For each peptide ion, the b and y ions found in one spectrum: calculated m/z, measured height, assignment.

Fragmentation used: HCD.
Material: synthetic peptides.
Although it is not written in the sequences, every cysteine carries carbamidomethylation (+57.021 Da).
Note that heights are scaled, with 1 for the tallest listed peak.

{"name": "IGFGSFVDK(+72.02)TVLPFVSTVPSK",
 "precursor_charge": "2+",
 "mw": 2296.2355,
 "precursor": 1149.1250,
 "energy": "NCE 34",
 "peak_list": [[147.113, 0.14, "y1"], [171.113, 0.14, "b2"], [234.145, 0.14, "y2"], [331.198, 1.00, "y3"], [430.266, 0.11, "y4"], [618.346, 0.17, "y6"], [961.535, 0.44, "y9"]]}

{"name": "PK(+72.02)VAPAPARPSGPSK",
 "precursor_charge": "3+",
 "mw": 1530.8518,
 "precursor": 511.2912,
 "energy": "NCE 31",
 "peak_list": [[147.113, 0.42, "y1"], [234.145, 0.10, "y2"], [234.644, 0.04, "b4 2+"], [238.129, 0.03, "y5 2+"], [283.171, 0.10, "b5 2+"], [298.176, 0.83, "b2"], [331.198, 0.01, "y3"], [364.706, 0.02, "y7 2+"], [388.219, 0.03, "y4"], [397.245, 0.37, "b3"], [448.751, 0.41, "y9 2+"], [468.282, 0.50, "b4"], [480.785, 0.05, "b9 2+"], [484.270, 0.15, "y10 2+"], [532.796, 1.00, "y11 2+"], [565.334, 0.01, "b5"], [568.315, 0.42, "y12 2+"], [572.304, 0.09, "y6"], [601.338, 0.32, "b12 2+"], [617.849, 0.26, "y13 2+"], [636.372, 0.16, "b6"], [649.864, 0.01, "b13 2+"], [693.380, 0.07, "b14 2+"], [717.907, 0.15, "y14 2+"], [728.405, 0.03, "y7"], [799.442, 0.07, "y8"], [804.461, 0.05, "b8"], [896.495, 0.34, "y9"], [967.532, 0.14, "y10"], [1064.585, 0.21, "y11"], [1135.622, 0.04, "y12"], [1234.690, 0.01, "y13"]]}

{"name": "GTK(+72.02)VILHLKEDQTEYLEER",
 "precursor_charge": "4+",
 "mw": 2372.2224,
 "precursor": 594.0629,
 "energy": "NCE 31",
 "peak_list": [[159.076, 0.27, "b2"], [175.119, 0.44, "y1"], [273.648, 0.06, "y4 2+"], [304.162, 0.49, "y2"], [355.179, 0.08, "y5 2+"], [359.193, 0.26, "b3"], [433.204, 0.75, "y3"], [458.261, 0.12, "b4"], [470.225, 0.02, "y7 2+"], [478.937, 0.02, "b12 3+"], [512.619, 0.01, "b13 3+"], [546.288, 0.86, "y4"], [571.345, 0.11, "b5"], [591.767, 0.01, "y9 2+"], [596.358, 0.05, "b10 2+"], [656.289, 0.02, "y10 2+"], [672.353, 0.06, "y16 3+"], [684.429, 0.04, "b6"], [709.352, 1.00, "y5"], [717.901, 0.06, "b12 2+"], [720.336, 0.02, "y11 2+"], [733.711, 0.08, "b18 3+"], [739.058, 0.05, "y17 3+"], [768.425, 0.05, "b13 2+"], [776.878, 0.04, "y12 2+"], [821.488, 0.03, "b7"], [832.946, 0.06, "b14 2+"], [838.394, 0.24, "y6"], [845.408, 0.08, "y13 2+"], [901.950, 0.07, "y14 2+"], [914.478, 0.05, "b15 2+"], [934.572, 0.05, "b8"], [939.442, 0.07, "y7"], [958.492, 0.01, "y15 2+"], [1008.026, 0.01, "y16 2+"], [1067.500, 0.01, "y8"], [1182.527, 0.01, "y9"], [1311.570, 0.01, "y10"], [1552.749, 0.01, "y12"]]}

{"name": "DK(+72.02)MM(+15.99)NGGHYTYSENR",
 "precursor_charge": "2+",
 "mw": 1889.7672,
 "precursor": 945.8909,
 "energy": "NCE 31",
 "peak_list": [[175.119, 0.21, "y1"], [289.162, 0.18, "y2"], [316.150, 1.00, "b2"], [418.204, 0.03, "y3"], [447.191, 0.23, "b3"], [505.237, 0.29, "y4"], [594.226, 0.01, "b4"], [668.300, 0.21, "y5"], [737.292, 0.03, "b12 2+"], [769.348, 0.32, "y6"], [932.411, 0.26, "y7"], [1126.491, 0.12, "y9"], [1183.513, 0.39, "y10"]]}

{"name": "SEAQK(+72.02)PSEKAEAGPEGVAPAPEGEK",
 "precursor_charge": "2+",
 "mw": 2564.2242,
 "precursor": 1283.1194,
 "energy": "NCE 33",
 "peak_list": [[217.082, 0.49, "b2"], [288.119, 0.40, "b3"], [333.177, 0.15, "y3"], [416.178, 0.32, "b4"], [559.272, 0.89, "y5"], [727.362, 1.00, "y7"], [798.399, 0.61, "y8"], [1237.606, 0.37, "y13"], [1308.643, 0.24, "y14"], [1508.723, 0.17, "y16"]]}

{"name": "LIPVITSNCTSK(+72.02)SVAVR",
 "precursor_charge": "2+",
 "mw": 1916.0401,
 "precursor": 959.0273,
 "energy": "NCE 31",
 "peak_list": [[175.119, 0.98, "y1"], [227.175, 0.52, "b2"], [274.187, 0.44, "y2"], [324.228, 0.20, "b3"], [345.224, 1.00, "y3"], [423.297, 0.32, "b4"], [444.293, 0.09, "y4"], [531.325, 0.64, "y5"], [536.381, 0.06, "b5"], [637.428, 0.05, "b6"], [640.817, 0.11, "y11 2+"], [693.869, 0.02, "b12 2+"], [731.441, 0.06, "y6"], [737.385, 0.03, "b13 2+"], [818.473, 0.46, "y7"], [838.503, 0.03, "b8"], [845.943, 0.05, "y15 2+"], [871.971, 0.02, "b16 2+"], [919.521, 0.81, "y8"], [1193.594, 0.02, "y10"], [1280.626, 0.04, "y11"], [1381.674, 0.08, "y12"], [1473.762, 0.03, "b13"]]}